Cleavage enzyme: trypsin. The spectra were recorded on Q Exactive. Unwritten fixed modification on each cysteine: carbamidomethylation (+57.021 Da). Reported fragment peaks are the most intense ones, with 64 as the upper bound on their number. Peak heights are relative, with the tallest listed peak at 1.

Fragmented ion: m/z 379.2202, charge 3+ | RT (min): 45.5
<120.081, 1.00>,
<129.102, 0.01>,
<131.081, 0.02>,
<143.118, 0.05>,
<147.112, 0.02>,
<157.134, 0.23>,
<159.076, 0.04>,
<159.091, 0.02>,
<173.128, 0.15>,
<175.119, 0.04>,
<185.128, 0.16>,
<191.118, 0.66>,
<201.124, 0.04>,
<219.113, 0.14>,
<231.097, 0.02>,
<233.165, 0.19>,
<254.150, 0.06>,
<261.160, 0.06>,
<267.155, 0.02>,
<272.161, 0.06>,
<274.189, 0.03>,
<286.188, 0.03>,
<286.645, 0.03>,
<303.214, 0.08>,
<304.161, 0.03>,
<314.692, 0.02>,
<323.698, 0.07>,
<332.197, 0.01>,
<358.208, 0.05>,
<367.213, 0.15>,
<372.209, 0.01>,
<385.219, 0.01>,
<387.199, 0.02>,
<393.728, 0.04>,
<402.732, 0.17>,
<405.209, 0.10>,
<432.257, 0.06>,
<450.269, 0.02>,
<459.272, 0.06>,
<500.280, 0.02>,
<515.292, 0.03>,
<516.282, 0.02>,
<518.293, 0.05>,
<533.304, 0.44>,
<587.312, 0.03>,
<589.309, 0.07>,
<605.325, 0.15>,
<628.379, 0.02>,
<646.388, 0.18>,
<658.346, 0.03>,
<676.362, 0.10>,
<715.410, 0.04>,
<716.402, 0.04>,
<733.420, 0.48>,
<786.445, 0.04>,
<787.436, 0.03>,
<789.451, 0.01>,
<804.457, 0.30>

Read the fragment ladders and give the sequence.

The precursor sits at m/z 379.2202 with charge 3+, so the neutral mass is 1134.639 Da.

y ladder as read from the C-terminus, with water plus a proton (19.018) as the base:
y1 147.112: +128.094 = K
y2 303.214: +156.102 = R
y3 432.257: +129.043 = E
y4 533.304: +101.047 = T
y5 646.388: +113.084 = L/I
y6 733.420: +87.032 = S
y7 804.457: +71.037 = A
End of the y ladder to MH+: 331.19 = residues not identified by this step

Stepping through the b ions from the N-terminus, beginning from a proton (1.007):
b2 219.113: +218.106 = a gap that may be A + F (this step gives no order)
b3 332.197: +113.084 = L/I

Result: <gap 218.106>LASLTERK, incomplete where a mass is shown. Mass does not tell L from I, so L stands for either.

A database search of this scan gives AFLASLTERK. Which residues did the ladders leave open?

218.106 Da is AF, whose residues add up to 218.106.
Calculated mass 1134.640 Da; observed 1134.639 Da.

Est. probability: 0.99
Fragment ions:
* 120.081 = imm F
* 129.102 = y1-H2O
* 131.081 = int AS-CO
* 147.112 = y1
* 157.134 = int LA-CO
* 159.076 = int AS
* 173.128 = int SL-CO
* 185.128 = int LA
* 191.118 = a2
* 201.124 = int SL
* 219.113 = b2
* 231.097 = int TE
* 233.165 = int FL-CO
* 254.150 = int LAS-H2O
* 261.160 = int FL
* 267.155 = y4^2
* 272.161 = int LAS
* 286.188 = y2-NH3
* 303.214 = y2
* 314.692 = y5-H2O^2
* 323.698 = y5^2
* 332.197 = b3
* 358.208 = y6-H2O^2
* 367.213 = y6^2
* 385.219 = b4-H2O
* 387.199 = int TER
* 393.728 = y7-H2O^2
* 402.732 = y7^2
* 432.257 = y3
* 450.269 = y8-H2O^2
* 459.272 = y8^2
* 500.280 = int LTER
* 515.292 = y4-H2O
* 516.282 = y4-NH3
* 533.304 = y4
* 628.379 = y5-H2O
* 646.388 = y5
* 715.410 = y6-H2O
* 733.420 = y6
* 786.445 = y7-H2O
* 787.436 = y7-NH3
* 804.457 = y7